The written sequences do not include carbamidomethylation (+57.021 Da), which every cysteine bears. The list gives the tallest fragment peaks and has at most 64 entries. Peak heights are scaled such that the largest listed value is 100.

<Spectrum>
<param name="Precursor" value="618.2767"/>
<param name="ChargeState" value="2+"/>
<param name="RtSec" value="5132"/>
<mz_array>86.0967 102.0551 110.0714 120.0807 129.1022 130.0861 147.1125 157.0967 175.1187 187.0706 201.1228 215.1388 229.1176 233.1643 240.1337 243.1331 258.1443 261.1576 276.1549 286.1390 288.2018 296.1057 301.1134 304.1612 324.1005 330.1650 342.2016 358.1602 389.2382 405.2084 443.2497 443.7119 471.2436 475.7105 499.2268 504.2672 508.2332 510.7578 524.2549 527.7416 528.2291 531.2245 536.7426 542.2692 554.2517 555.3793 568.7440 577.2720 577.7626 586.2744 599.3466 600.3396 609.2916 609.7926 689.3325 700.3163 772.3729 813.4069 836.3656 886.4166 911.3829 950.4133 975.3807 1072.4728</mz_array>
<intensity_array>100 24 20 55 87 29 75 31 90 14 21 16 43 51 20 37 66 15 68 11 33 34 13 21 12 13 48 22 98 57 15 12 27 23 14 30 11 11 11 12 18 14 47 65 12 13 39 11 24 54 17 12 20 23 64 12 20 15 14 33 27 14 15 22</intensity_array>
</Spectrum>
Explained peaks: {"y1 +R": 175.1187, "y2 +E": 304.1612, "y3 +T": 405.2084, "y4 +H": 542.2692, "y5 +F": 689.3325, "y6 +M(+15.99)": 836.3656, "y7 +N": 950.4133, "y7^2": 475.7105, "y9^2 +GE": 568.7440, "b2 +VG": 157.0967, "b3 +E": 286.1390, "b9^2": 531.2245, "y4-H2O": 524.2549, "y6-CH4SO": 772.3729, "y7-CH4SO": 886.4166, "y7-CH4SO^2": 443.7119, "y9-CH4SO": 1072.4728, "y9-CH4SO^2": 536.7426, "a2": 129.1022, "a3": 258.1443, "prec-CH4SO^2": 586.2744, "int(GEN)": 301.1134, "imm E": 102.0551, "imm H": 110.0714, "imm F": 120.0807}
Peptide: VGENM(+15.99)FHTER
Match confidence: 0.99
Alternative assignments: n/a
PTMs: oxidation on M5 | Formula: C51H78N16O18S | Precursor error: -1.0 ppm | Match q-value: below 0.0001 | Species: Danio rerio | Residues whose order the peaks leave open: none

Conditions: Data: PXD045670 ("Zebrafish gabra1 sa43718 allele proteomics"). This one is from Danio rerio. Conditions of this sample: material: whole brain homogenate. The digesting enzyme was trypsin. MS/MS acquired on Q Exactive.